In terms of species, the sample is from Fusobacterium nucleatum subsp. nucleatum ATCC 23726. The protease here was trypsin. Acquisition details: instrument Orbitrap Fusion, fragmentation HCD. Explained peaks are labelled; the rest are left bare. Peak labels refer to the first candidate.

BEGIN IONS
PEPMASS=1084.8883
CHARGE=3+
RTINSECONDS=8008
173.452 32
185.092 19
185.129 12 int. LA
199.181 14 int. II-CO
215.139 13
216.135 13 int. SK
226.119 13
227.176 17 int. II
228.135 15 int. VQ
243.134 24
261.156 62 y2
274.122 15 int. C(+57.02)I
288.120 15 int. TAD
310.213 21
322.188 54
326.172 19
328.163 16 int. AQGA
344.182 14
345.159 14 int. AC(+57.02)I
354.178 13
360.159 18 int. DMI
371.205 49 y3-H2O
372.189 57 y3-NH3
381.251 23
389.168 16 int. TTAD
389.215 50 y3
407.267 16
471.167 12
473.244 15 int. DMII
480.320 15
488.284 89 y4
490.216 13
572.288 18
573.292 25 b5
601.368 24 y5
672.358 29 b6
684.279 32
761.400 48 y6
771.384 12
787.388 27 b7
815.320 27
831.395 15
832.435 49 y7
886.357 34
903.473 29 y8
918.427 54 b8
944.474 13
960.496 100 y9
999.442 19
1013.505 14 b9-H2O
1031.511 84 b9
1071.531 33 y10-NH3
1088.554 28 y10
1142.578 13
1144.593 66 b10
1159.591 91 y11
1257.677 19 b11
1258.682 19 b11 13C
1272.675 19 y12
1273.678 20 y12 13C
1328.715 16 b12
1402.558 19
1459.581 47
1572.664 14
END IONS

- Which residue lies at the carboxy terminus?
  That is lysine (K).

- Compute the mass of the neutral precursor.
  Taking the proton mass 1.00728 off the m/z and then multiplying by 3 gives 3251.643 Da.

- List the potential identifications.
  ISKEDVDMIILATTTADYIAQGAAC(+57.02)IVQNK, near certain
Probably mixed in: IETFPLPVIAVINGFALGGGC(+57.02)ELAMSC(+57.02)DFR, charge 3, m/z 1085.54; its peaks: b2 243.134, y2 322.188, b3 344.182, y5 684.279, y6 815.320, y7 886.357, y8 999.442, y12 1402.558, y13 1459.581, y14 1572.664